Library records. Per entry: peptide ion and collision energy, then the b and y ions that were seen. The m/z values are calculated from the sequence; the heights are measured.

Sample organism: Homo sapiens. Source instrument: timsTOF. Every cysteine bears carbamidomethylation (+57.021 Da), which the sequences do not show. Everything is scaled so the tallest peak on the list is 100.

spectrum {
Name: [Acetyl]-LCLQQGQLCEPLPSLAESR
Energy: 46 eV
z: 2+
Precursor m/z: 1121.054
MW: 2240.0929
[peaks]
* 316.13 (41) b2
* 391.19 (35) y3
* 429.22 (46) b3
* 462.23 (20) y4
* 557.28 (55) b4
* 575.31 (41) y5
* 662.35 (48) y6
* 685.33 (53) b5
* 742.36 (51) b6
* 759.40 (100) y7
* 870.41 (27) b7
* 872.48 (27) y8
* 969.54 (84) y9
* 983.50 (19) b8
* 1098.58 (21) y10
* 1143.53 (25) b9
* 1258.61 (20) y11
* 1272.57 (32) b10
* 1371.69 (28) y12
* 1482.71 (17) b12
* 1499.75 (33) y13
* 1556.77 (27) y14
}

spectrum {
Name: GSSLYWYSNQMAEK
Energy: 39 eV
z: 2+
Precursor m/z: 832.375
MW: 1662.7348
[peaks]
* 232.09 (54) b3
* 345.18 (58) b4
* 347.19 (39) y3
* 478.23 (70) y4
* 508.24 (64) b5
* 606.29 (29) y5
* 694.32 (59) b6
* 720.33 (36) y6
* 807.37 (85) y7
* 857.38 (39) b7
* 944.41 (36) b8
* 970.43 (59) y8
* 1058.46 (42) b9
* 1156.51 (100) y9
* 1186.52 (35) b10
* 1317.56 (36) b11
* 1319.57 (30) y10
* 1517.64 (39) b13
}

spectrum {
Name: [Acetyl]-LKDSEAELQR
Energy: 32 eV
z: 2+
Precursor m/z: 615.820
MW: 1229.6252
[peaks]
* 284.20 (25) b2
* 303.18 (22) y2
* 399.22 (32) b3
* 416.26 (12) y3
* 486.26 (37) b4
* 545.30 (37) y4
* 615.30 (19) b5
* 616.34 (61) y5
* 686.34 (44) b6
* 745.38 (22) y6
* 815.38 (39) b7
* 832.42 (100) y7
* 947.44 (83) y8
* 1075.54 (21) y9
}

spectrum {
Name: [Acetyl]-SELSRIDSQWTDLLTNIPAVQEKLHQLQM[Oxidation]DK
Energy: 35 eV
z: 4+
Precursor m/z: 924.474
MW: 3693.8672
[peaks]
* 615.31 (81) b5
* 650.32 (53) y5
* 778.38 (52) y6
* 792.41 (95) y13^2
* 840.94 (27) y14^2
* 894.44 (56) b15^2
* 1008.01 (26) b17^2
* 1056.53 (100) b18^2
* 1175.63 (30) y20^2
* 1583.82 (20) y13
}

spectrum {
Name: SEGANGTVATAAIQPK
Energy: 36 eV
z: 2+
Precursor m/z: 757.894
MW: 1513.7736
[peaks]
* 217.08 (32) b2
* 244.17 (36) y2
* 274.10 (29) b3
* 345.14 (70) b4
* 372.22 (60) y3
* 485.31 (35) y4
* 556.35 (36) y5
* 627.38 (47) y6
* 728.43 (44) y7
* 799.47 (100) y8
* 898.54 (52) y9
* 959.44 (18) b11
* 999.58 (29) y10
* 1056.60 (20) y11
}

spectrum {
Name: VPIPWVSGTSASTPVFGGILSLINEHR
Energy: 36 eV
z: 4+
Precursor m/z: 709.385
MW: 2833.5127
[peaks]
* 310.21 (57) b3
* 312.18 (27) y2
* 441.22 (100) y3
* 555.26 (36) y4
* 593.34 (27) b5
* 604.84 (48) y11^2
* 668.35 (53) y5
* 678.38 (66) y12^2
* 776.44 (51) y14^2
* 781.43 (34) y6
* 842.44 (47) y24^3
* 868.46 (26) y7
* 937.51 (27) b9
* 1283.66 (41) b13
}